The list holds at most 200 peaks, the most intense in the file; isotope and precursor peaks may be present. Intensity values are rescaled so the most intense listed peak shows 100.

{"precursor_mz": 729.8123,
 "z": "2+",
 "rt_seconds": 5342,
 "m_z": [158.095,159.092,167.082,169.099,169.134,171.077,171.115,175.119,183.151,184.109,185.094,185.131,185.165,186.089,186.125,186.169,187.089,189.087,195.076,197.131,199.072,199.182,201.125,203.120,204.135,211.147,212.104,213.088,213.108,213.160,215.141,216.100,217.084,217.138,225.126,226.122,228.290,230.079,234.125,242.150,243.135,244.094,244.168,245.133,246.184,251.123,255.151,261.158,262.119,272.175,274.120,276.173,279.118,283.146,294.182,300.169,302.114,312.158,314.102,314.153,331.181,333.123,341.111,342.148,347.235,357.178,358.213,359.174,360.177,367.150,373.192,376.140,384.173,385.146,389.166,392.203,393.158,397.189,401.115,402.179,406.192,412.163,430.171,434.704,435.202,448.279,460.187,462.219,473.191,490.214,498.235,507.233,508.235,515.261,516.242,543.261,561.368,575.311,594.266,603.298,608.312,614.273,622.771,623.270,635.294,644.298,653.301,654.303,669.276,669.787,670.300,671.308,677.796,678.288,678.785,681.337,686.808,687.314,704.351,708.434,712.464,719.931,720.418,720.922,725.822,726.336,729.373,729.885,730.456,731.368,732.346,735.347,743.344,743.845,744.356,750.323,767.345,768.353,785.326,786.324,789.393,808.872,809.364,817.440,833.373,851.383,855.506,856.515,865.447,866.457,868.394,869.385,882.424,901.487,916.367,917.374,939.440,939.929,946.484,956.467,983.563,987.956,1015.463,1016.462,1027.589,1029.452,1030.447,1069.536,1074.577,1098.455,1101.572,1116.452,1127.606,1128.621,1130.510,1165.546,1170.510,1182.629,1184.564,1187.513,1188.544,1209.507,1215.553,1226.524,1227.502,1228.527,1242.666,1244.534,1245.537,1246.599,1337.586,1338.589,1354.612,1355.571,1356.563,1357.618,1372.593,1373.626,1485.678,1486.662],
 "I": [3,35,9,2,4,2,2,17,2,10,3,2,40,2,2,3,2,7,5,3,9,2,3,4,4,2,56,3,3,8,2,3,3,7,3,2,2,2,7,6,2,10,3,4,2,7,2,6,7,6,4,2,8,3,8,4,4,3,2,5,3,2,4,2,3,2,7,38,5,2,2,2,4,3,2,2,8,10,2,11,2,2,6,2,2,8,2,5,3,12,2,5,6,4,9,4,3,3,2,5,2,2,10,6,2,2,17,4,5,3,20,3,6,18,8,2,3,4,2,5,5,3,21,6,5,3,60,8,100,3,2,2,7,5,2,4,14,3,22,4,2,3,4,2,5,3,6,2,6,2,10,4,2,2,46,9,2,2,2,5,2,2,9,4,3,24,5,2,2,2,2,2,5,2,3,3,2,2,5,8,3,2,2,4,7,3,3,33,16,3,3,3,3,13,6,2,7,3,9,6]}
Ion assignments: y1-NH3 at 158.095, imm(W) at 159.092, y1 at 175.119, a3 at 216.100, b3 at 244.094, int TC[+57.0215]A at 333.123, a4 at 402.179, y3 at 406.192, b4-H2O at 412.163, b4 at 430.171, y4-NH3 at 490.214, y4 at 507.233, a5 at 515.261, b5 at 543.261, y5 at 670.300, y5 M+1 at 671.308, y6 at 785.326, y6 M+1 at 786.324, y7 at 916.367, y7 M+1 at 917.374, y8 at 1029.452, y8 M+1 at 1030.447
Candidates, best first:
1. AGDWLMDYTC[+57.0215]AR, 99%
Mods: carbamidomethylation on C10
Calculated mass: 1457.6068 Da
Share of listed intensity explained: 19%
Bonds covered: 8 of 11
Observed mass: 1457.610 Da

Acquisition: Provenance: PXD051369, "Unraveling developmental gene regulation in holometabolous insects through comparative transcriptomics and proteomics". The biological source of the sample is Bombyx mori. Recorded for this sample: material: whole animal; time: pupa, day 3 post-pupation; stage: pupa. The proteins had been digested by trypsin. MS2 spectra: HCD, acquired on Orbitrap Exploris 480.